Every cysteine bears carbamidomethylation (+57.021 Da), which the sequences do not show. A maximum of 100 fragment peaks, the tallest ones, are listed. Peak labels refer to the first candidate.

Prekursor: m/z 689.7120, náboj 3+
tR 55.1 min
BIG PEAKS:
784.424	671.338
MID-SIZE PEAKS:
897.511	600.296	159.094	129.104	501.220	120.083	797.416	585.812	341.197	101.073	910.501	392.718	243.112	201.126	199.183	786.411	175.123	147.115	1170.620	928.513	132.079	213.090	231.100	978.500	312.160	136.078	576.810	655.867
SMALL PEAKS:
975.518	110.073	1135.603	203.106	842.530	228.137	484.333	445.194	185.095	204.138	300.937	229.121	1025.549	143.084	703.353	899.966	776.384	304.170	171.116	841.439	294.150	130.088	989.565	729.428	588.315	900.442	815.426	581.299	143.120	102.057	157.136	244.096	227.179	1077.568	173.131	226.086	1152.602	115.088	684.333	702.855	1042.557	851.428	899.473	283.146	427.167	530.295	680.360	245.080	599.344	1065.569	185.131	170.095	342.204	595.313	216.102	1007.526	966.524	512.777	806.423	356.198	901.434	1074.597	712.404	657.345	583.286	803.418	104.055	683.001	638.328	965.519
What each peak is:
ion	m/z
y7	784.42
y6	671.34
y8	897.51
y5	600.30
y1-H2O	129.10
b7-H2O	797.42
b10^2	585.81
y3	341.20
Q immonium	101.07
b8-H2O	910.50
y7^2	392.72
internal-NQ	243.11
internal-TV	201.13
internal-LL-CO	199.18
y1	147.12
b10	1170.62
b8	928.51
b2-H2O	213.09
b2	231.10
b3-H2O	312.16
b10-H2O^2	576.81
H immonium	110.07
a2	203.11
internal-LN	228.14
y2	204.14
internal-VE	229.12
internal-AV	171.12
y1-NH3	130.09
b7	815.43
internal-AV-CO	143.12
a1	102.06
internal-IA-CO	157.14
internal-LL	227.18
internal-TV-CO	173.13
b10-H2O	1152.60
b6-H2O	684.33
b9	1042.56
internal-IA	185.13
internal-DLL	342.20
b9-H2O^2	512.78
internal-LNQ	356.20
Call: ETVEKDLLNQIIAVCHGK (0.99)
Mods: only the fixed ones
Precursor mass error: +15.1 ppm
Bonds covered: 11 of 17
Observed mass: 2066.114 Da

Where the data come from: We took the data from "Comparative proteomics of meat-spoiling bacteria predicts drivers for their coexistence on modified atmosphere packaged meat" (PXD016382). Recorded for this sample: material: bacterial cells; medium: meat simulation medium; time: exponential growth phase. Digested with trypsin. Instrument used: Q Exactive HF-X. Fragmentation used: HCD.